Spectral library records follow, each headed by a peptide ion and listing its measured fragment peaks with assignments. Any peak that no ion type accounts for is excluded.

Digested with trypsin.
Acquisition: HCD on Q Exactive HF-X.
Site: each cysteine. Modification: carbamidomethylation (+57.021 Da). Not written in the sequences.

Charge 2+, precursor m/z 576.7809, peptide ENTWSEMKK
102.057	13	a1
104.054	6	immonium M
129.104	100	y1-H2O
130.088	25	y1-NH3
147.115	43	y1
159.094	7	immonium W
226.084	5	b2-H2O
244.096	5	b2
535.294	6	y4
622.333	14	y5
808.409	6	y6
909.460	8	y7
1023.497	6	y8
How sure: confident

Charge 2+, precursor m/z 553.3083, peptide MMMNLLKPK
104.055	55	immonium M
129.104	35	y1-H2O
130.089	5	y1-NH3
147.115	15	y1
226.159	15	y2-H2O
228.138	9	internal NL
235.097	100	a2
242.190	14	internal LK
244.169	59	y2
246.094	16	internal MN
263.092	58	b2
341.223	17	internal NLL
359.180	43	internal MNL
372.266	30	y3
377.137	9	internal MMN
394.136	4	b3
422.267	9	y7++
472.265	19	internal MNLL
485.352	18	y4
487.787	11	y8++
490.221	11	internal MMNL
598.438	16	y5
621.264	9	b5
712.482	35	y6
826.496	6	y7-NH3
843.524	59	y7
How sure: confident